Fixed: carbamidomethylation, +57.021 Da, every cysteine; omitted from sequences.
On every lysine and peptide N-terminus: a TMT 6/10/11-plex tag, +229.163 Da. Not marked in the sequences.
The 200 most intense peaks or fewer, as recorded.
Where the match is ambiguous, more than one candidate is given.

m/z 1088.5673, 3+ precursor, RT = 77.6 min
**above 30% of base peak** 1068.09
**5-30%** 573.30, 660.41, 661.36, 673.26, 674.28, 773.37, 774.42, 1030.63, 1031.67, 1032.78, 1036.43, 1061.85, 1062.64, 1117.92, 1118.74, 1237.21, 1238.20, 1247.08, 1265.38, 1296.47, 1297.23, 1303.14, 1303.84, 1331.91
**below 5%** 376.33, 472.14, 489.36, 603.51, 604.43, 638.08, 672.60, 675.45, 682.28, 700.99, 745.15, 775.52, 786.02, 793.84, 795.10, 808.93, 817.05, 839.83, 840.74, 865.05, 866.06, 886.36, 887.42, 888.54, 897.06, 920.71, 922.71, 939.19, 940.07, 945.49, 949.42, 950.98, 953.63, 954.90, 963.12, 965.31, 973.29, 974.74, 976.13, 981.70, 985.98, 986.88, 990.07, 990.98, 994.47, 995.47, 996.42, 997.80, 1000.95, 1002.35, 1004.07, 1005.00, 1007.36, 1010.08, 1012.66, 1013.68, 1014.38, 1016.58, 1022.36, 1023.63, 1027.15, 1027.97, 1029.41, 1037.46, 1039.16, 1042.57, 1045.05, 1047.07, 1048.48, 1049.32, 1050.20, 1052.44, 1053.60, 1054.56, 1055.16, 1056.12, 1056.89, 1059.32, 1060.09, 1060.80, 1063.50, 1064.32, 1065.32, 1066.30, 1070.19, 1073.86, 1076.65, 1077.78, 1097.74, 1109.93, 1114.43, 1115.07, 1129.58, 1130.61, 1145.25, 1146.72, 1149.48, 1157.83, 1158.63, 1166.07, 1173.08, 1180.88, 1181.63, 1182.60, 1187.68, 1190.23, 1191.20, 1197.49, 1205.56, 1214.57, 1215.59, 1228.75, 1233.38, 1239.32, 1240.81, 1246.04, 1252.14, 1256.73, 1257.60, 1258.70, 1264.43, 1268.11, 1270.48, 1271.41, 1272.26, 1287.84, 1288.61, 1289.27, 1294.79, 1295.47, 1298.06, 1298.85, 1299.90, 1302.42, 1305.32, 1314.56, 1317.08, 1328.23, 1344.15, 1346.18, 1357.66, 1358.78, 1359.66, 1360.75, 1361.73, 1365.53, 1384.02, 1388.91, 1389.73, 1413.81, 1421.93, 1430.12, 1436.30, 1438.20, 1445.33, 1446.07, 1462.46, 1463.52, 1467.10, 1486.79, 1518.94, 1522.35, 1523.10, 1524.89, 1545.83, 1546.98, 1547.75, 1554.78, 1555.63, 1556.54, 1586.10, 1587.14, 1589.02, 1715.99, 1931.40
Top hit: ITNDAREDEM(+15.99)EENLTQVGSILGNLK
How sure: near certain, 99%
Other candidates: -
Mods: oxidation on M10; Chemical formula: C131[13C]8H233N35[15N]2O50S; Theoretical neutral mass: 3262.6757 Da; Bond coverage: 10 of 24; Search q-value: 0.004; From protein: Synaptosomal-associated protein 23 (SNAP23, O00161); Location: 143-167; Taxon: Homo sapiens; Precursor neutral mass: 3262.680 Da
Interpreted peaks: 1068.09 = b16^2, 773.37 = y5, 673.26 = b4, 1030.63 = y8, 660.41 = y4, 774.42 = y5 13C, 674.28 = b4 13C, 376.33 = y1, 953.63 = b14^2, 1004.07 = b15^2, 1129.58 = y9, 1029.41 = b7, 1358.78 = y11, 922.71 = y15^2, 1359.66 = y11 13C

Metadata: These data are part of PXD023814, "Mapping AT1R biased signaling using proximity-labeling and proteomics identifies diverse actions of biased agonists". Sample organism: Homo sapiens. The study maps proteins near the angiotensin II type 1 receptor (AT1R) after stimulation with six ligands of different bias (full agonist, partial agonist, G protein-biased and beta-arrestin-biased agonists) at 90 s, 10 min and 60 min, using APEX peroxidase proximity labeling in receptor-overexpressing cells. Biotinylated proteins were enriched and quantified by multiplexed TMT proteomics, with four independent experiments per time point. Doxycycline-induced AT1R-APEX cells, biotin-phenol/H2O2 labeling, TCA precipitation, streptavidin enrichment, LysC/trypsin on-bead digestion, SL-TMT labeling and pooling, Sep-Pak C18; Orbitrap Fusion / Fusion Lumos LC-MS/MS. Sample conditions: material: cells (streptavidin-enriched proximity-labeled proteins); genotype: doxycycline-inducible AT1R-APEX overexpression; extract: biotin-streptavidin enrichment; method: TMT multiplexed labeling, Orbitrap. The protease used was trypsin. Method used for fragmentation: CID. Fragment tolerance: 0.5 m/z.